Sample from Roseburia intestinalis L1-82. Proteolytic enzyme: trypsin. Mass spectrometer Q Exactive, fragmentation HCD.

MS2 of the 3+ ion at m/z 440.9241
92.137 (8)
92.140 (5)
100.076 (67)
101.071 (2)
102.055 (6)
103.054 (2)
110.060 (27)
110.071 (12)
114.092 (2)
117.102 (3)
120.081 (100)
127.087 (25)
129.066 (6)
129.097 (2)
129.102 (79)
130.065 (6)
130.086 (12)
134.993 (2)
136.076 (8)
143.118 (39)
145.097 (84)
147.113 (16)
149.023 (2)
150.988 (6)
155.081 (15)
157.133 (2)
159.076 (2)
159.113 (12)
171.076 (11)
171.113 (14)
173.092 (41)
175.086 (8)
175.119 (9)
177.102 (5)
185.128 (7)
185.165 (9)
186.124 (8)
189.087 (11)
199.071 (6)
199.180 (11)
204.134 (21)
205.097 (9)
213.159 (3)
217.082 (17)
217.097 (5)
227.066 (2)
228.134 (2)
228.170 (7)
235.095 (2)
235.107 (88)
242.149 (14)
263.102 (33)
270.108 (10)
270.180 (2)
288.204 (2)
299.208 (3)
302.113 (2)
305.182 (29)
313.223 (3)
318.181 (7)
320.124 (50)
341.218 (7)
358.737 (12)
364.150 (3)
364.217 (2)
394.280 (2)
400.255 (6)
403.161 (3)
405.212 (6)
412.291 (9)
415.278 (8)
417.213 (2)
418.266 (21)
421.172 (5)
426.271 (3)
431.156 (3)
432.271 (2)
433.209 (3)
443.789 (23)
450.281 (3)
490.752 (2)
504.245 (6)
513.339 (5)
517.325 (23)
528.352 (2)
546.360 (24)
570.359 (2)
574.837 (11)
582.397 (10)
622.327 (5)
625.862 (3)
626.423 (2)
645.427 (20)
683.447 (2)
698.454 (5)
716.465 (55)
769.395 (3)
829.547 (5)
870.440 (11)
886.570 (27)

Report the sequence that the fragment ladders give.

Charge 3+ and m/z 440.9241 put the neutral mass of the precursor at 1319.750 Da.

Start at 19.018 (water plus a proton) and follow the y series from the C-terminus:
y1 147.113: +128.095 = K
y2 204.134: +57.021 = G
y3 305.182: +101.048 = T
y4 418.266: +113.084 = L/I
y5 546.360: +128.094 = K
y6 645.427: +99.067 = V
y7 716.465: +71.038 = A
y8 829.547: +113.082 = L/I
y9 886.570: +57.023 = G
Difference between MH+ and the last y ion: 434.19 = an unresolved gap

Result: <gap 434.19>GLAVKLTGK, incomplete where a mass is shown. Any L could be I.

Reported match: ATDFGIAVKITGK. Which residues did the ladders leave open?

- ATDF: calculated 434.180, observed 434.19
The whole peptide comes to 1319.745 Da, against 1319.750 measured.

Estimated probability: 99%
Fragment assignments:
120.081: immonium F
235.107: int(DF-CO)
145.097: a(2)
129.102: y(1)-H2O
716.465: y(7)
320.124: int(DFG)
173.092: b(2)
143.118: int(GI-CO)
263.102: int(DF)
305.182: y(3)
886.570: y(9)
546.360: y(5)
443.789: y(9)^2
517.325: y(10)^2
204.134: y(2)
418.266: y(4)
645.427: y(6)
217.082: int(TD)
147.113: y(1)
155.081: b(2)-H2O
242.149: int(GIA)
171.113: int(GI)
130.086: y(1)-NH3
358.737: y(7)^2
574.837: y(11)^2
189.087: int(TD-CO)
270.108: b(3)-H2O
205.097: int(FG)
412.291: int(IAVK)
186.124: y(2)-H2O
415.278: y(8)^2
228.170: int(VK)
185.128: int(IA)
341.218: int(GIAV)
318.181: int(FGI)
199.071: int(TD-H2O)
400.255: y(4)-H2O
177.102: int(FG-CO)
698.454: y(7)-H2O
829.547: y(8)
421.172: int(TDFG)
299.208: int(AVK)
364.150: int(TDF)
433.209: int(DFGI)
157.133: int(IA-CO)
528.352: y(5)-H2O
159.076: int(TG)